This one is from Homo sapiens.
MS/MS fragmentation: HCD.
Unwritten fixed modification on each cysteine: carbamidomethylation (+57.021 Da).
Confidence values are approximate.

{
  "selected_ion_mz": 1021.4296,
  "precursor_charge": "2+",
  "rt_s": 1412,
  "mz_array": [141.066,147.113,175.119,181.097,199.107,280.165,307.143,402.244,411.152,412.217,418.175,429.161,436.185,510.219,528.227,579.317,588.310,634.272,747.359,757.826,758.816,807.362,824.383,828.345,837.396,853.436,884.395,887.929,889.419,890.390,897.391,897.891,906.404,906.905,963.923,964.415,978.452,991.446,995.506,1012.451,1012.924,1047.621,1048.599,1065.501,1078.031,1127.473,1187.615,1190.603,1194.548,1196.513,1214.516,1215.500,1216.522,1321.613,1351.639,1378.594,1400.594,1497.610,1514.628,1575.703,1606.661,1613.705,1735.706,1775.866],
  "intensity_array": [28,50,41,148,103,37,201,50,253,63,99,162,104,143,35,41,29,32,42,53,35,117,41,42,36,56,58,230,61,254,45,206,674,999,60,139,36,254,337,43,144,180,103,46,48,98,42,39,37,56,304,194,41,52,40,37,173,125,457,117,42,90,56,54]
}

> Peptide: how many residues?
16 residues in total.

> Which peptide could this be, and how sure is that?
DDPTVNWSNERYEECK, probability 99%

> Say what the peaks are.
y(1): 147.113
internal PT-H2O: 181.097
internal PT: 199.107
y(2): 307.143
b(4)-H2O: 411.152
internal PTVN: 412.217
y(3)-H2O: 418.175
b(4): 429.161
y(3): 436.185
b(5)-H2O: 510.219
b(5): 528.227
y(11)^2: 757.826
y(12)^2: 807.362
b(7): 828.345
y(6): 884.395
b(8)-H2O: 897.391
y(14)-NH3^2: 897.891
y(14)^2: 906.404
y(14)^2 M+1: 906.905
y(15)^2: 963.923
precursor-NH3^2: 1012.924
y(8): 1127.473
y(9)-H2O: 1196.513
y(9): 1214.516
y(10): 1400.594
y(11)-NH3: 1497.610
y(11): 1514.628
b(13): 1606.661
y(12): 1613.705
b(14): 1735.706

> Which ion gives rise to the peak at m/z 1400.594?
The signal at m/z 1400.594 corresponds to y(10), namely the last 10 residues (WSNERYEECK), charge 1+.